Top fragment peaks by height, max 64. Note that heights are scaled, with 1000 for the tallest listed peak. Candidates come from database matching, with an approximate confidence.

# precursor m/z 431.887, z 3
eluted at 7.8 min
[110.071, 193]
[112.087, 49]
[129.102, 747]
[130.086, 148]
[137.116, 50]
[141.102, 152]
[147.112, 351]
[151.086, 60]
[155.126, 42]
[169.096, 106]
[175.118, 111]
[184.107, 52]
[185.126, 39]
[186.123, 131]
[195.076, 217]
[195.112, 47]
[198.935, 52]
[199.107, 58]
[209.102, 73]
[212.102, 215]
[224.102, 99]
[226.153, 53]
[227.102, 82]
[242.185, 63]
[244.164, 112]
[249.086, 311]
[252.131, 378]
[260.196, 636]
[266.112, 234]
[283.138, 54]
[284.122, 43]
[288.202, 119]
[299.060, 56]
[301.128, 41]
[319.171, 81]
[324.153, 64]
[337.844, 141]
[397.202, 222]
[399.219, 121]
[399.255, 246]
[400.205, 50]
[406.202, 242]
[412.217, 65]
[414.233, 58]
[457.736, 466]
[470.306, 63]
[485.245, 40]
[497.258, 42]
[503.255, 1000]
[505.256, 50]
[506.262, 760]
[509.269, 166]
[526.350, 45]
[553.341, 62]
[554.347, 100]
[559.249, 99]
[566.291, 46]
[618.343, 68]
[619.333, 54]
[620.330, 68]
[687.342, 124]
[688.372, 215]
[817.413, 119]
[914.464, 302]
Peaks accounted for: 503.26 is y5 | 506.26 is y10²⁺ | 457.74 is y9²⁺ | 252.13 is y5²⁺ | 914.46 is y9 | 406.20 is y4 | 266.11 is b3-NH3 | 195.08 is b2-NH3 | 688.37 is y7 | 212.10 is b2 | 509.27 is internal PPEGK | 141.10 is internal PA-CO | 337.84 is y10³⁺ | 186.12 is internal GK | 817.41 is y8 | 175.12 is y1 | 169.10 is internal PA | 227.10 is internal PE | 319.17 is y3 | 412.22 is internal PEGK | 324.15 is internal PPE | 151.09 is y3-H2O²⁺ | 199.11 is internal PE-CO | 283.14 is b3 | 226.15 is internal KP | 184.11 is a2 | 400.21 is y8-H2O²⁺ | 112.09 is imm(R-NH3) | 195.11 is internal PP | 284.12 is internal PEG | 497.26 is y10-H2O²⁺ | 485.25 is y5-H2O
Leading candidate: NPAPPEGKPSSGR [almost certain, 99%]
Formula: C54H88N18O19
Monoisotopic mass: 1292.6473 Da
From protein: BLOC-1-related complex subunit 6 (BORCS6, Q96GS4)
Protein's organism: Homo sapiens
Residues whose order the peaks leave open: N1-P2, G7-K8, S11-G12

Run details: The sample material stems from Homo sapiens. Sample conditions: strain: HEK293; material: cells; extract: total proteome; method: SILAC labelling; fraction: 11. Proteins were digested with trypsin. The experiment used HCD for fragmentation.